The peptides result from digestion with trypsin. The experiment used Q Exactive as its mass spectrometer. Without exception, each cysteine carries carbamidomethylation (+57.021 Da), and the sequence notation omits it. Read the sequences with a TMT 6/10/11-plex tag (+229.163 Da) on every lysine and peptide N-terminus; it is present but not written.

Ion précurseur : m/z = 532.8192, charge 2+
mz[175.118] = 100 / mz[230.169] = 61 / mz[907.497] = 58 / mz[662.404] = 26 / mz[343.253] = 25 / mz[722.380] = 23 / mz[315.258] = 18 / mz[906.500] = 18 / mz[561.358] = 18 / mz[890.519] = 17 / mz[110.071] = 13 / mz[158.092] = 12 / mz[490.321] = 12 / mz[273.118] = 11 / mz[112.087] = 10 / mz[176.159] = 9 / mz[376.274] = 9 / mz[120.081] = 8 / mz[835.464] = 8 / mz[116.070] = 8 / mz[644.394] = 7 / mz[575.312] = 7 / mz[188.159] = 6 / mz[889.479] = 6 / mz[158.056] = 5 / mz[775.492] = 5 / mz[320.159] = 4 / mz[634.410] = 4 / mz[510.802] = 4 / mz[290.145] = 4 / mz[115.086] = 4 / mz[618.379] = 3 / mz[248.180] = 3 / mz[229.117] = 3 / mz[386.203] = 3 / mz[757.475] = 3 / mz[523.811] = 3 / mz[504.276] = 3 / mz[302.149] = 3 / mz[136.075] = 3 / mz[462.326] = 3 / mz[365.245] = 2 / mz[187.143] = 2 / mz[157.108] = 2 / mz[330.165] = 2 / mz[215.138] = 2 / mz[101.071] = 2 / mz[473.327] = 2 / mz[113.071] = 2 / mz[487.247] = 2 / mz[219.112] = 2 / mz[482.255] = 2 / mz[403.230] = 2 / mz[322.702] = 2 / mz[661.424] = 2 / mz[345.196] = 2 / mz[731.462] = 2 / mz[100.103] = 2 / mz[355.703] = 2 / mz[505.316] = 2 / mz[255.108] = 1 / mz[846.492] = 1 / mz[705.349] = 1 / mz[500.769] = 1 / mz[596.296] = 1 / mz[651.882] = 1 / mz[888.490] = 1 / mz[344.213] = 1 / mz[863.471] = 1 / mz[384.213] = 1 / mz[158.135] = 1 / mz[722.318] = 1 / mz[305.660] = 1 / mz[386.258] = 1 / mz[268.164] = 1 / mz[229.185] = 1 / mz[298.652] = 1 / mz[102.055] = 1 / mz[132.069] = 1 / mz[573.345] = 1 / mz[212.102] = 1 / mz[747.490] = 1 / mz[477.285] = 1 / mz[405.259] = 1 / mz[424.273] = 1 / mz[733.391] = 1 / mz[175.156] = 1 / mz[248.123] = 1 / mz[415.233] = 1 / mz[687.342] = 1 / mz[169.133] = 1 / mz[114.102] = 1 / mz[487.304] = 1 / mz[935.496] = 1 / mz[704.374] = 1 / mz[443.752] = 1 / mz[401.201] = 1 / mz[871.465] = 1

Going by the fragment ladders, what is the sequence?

The precursor at m/z 532.8192, charge 2+, has a neutral mass of 1063.624 Da.

Starting from water plus a proton (19.018), the y series reads from the C-terminus:
y1 175.118: +156.100 = R
y2 290.145: +115.027 = D
y3 403.230: +113.085 = L/I
y4 504.276: +101.046 = T
y5 575.312: +71.036 = A
y6 722.380: +147.068 = F
Last y -> MH+ (whole peptide): 342.25 = L/I with the terminal +229.16

b-ion series, N-terminus onward, starting at 1.007 (a proton):
b1 343.253: +342.246 = L/I with the terminal +229.16
b2 490.321: +147.068 = F
b3 561.358: +71.037 = A
b4 662.404: +101.046 = T
b5 775.492: +113.088 = L/I
b6 890.519: +115.027 = D
Last b ion to whole peptide (MH+, less water): 156.10 = R

The matching peptide is IFATLDR; 1063.623 Da is its calculated mass. These steps cannot tell L from I.

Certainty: 0.99
Peaks accounted for:
112.087  imm(R-NH3)
120.081  imm(F)
157.108  y1-H2O+
158.092  y1-NH3+
175.118  y1+
187.143  TL-CO internal
215.138  TL internal
219.112  FA internal
229.117  LD internal
230.169  whole tag
273.118  y2-NH3+
290.145  y2+
302.149  FAT-H2O internal
315.258  a1+
320.159  FAT internal
330.165  TLD internal
343.253  b1+
386.203  y3-NH3+
401.201  ATLD internal
403.230  y3+
462.326  a2+
487.247  y4-NH3+
490.321  b2+
504.276  y4+
523.811  precursor-H2O++
561.358  b3+
575.312  y5+
634.410  a4+
644.394  b4-H2O+
662.404  b4+
704.374  y6-H2O+
705.349  y6-NH3+
722.380  y6+
747.490  a5+
757.475  b5-H2O+
775.492  b5+
890.519  b6+